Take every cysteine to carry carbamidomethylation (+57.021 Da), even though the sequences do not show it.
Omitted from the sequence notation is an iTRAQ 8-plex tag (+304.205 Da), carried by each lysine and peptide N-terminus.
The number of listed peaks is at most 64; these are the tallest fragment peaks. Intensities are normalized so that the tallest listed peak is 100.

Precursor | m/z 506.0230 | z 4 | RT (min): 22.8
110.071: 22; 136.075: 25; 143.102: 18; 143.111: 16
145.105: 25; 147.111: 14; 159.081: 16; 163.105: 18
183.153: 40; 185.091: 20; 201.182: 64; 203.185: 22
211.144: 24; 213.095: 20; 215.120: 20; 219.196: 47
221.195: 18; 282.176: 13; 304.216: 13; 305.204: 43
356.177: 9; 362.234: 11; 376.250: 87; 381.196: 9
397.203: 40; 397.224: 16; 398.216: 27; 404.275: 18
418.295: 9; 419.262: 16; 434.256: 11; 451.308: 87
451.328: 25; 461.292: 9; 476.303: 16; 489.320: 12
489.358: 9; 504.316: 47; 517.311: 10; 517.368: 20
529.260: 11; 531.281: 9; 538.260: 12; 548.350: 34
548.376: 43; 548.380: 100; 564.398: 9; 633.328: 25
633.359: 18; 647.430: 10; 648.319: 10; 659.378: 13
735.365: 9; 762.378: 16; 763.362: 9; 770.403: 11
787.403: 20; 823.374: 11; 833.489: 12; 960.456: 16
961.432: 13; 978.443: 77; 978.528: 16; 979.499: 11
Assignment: AQEETDPLADVPK
Conf.: secure
Alternatives: none close
Modifications: only the fixed ones
Chemical formula: C74[13C]14H145N21[15N]2O30
Monoisotopic mass: 2020.0938 Da
Precursor mass error: -15.3 ppm
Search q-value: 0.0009
Protein: Tetratricopeptide SHNi-TPR domain-containing protein (Ahy_B05g079494, A0A444Z9Z3)
Residues: 135-147
Protein's organism: Arachis hypogaea
Measured neutral mass: 2020.063 Da
Order taken from the database: E4-L8, A9-D10
Peaks accounted for: y1 at 451.328, y2 at 548.376, y3 at 647.430, y5 at 833.489, b1 at 376.250, b2 at 504.316, b3 at 633.359, b6-H2O at 960.456, b6-NH3 at 961.432

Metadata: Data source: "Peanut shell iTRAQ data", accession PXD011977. The sample derives from Arachis hypogaea. The peptides come from proteins digested with trypsin. The instrument was TripleTOF 5600.